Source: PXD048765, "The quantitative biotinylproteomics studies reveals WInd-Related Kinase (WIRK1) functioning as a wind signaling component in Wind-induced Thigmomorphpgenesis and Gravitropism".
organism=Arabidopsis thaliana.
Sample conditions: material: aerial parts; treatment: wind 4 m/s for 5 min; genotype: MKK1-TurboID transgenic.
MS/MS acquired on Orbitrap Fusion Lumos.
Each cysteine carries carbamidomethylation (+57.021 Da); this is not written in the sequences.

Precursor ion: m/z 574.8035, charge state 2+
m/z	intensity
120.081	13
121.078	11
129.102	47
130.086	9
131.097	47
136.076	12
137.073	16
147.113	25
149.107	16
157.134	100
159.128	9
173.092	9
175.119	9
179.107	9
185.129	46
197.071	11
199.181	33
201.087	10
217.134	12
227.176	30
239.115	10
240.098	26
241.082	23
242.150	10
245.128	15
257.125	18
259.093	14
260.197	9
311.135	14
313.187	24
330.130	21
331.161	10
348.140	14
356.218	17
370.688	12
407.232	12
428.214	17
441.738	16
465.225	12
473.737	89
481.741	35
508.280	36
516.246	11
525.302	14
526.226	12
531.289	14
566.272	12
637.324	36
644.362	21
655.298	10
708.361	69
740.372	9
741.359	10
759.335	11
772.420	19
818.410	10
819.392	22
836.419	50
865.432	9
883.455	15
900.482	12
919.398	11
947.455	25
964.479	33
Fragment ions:
mz,ion
147.113,y1
260.197,y2
407.232,y3
508.280,y4
637.324,y5
708.361,y6
836.419,y7
964.479,y8
185.129,b2
313.187,b3
129.102,y1-H2O
130.086,y1-NH3
644.362,y6-CH4SO
772.420,y7-CH4SO
818.410,y7-H2O
819.392,y7-NH3
900.482,y8-CH4SO
947.455,y8-NH3
473.737,y8-H2O++
157.134,a2
173.092,internal-AE-CO
201.087,internal-AE
242.150,internal-IQ
257.125,internal-QQ
Candidate: AIQQAETM(+15.99)IK - 99%
PTMs: oxidation on M8
Calculated mass: 1147.5907 Da
Intensity explained: 54%
Measured neutral mass: 1147.592 Da
Residues the ladder does not order: A1-I2